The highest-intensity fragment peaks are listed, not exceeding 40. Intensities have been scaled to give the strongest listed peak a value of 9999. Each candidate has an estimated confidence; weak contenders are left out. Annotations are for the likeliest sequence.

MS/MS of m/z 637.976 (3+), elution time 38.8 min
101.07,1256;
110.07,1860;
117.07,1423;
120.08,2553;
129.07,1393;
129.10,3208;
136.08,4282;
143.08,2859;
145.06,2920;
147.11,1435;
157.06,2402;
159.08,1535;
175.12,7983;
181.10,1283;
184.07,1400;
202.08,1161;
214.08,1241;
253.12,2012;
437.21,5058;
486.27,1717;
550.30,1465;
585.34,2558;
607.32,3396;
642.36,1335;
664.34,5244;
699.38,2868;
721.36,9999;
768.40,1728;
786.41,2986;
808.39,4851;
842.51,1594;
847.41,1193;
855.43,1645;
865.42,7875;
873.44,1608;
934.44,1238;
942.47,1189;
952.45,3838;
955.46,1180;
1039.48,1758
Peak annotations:
m/z 175.12: y1+ +R
m/z 437.21: y3+ +FD
m/z 550.30: y4+ +I
m/z 607.32: y5+ +G
m/z 664.34: y6+ +G
m/z 721.36: y7+ +G
m/z 808.39: y8+ +S
m/z 865.42: y9+ +G
m/z 952.45: y10+ +S
m/z 1039.48: y11+ +S
m/z 486.27: b6+
m/z 585.34: b7+ +V
m/z 642.36: b8+ +G
m/z 699.38: b9+ +G
m/z 786.41: b10+ +S
m/z 873.44: b11+ +S
m/z 847.41: y9-H2O+
m/z 934.44: y10-H2O+
m/z 768.40: b10-H2O+
m/z 855.43: b11-H2O+
m/z 942.47: b12-H2O+
m/z 117.07: int GS-CO
m/z 145.06: int GS
m/z 184.07: int GGS-H2O
m/z 202.08: int GGS
m/z 120.08: F immonium
Peptide candidates: {"KGGVGSVGGSSSSGSGGGIFDR": "very high"}
Modifications: none
Formula: C77H126N26O31
Calculated monoisotopic mass: 1910.9082 Da
Backbone bonds with an ion: 15 of 21
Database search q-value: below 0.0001
Residues the ladder does not order: K1-S6, F20-D21

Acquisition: Organism: Drosophila melanogaster. Peptides were generated by digestion with trypsin. The mass spectrometer used was Q Exactive, with HCD as the fragmentation method.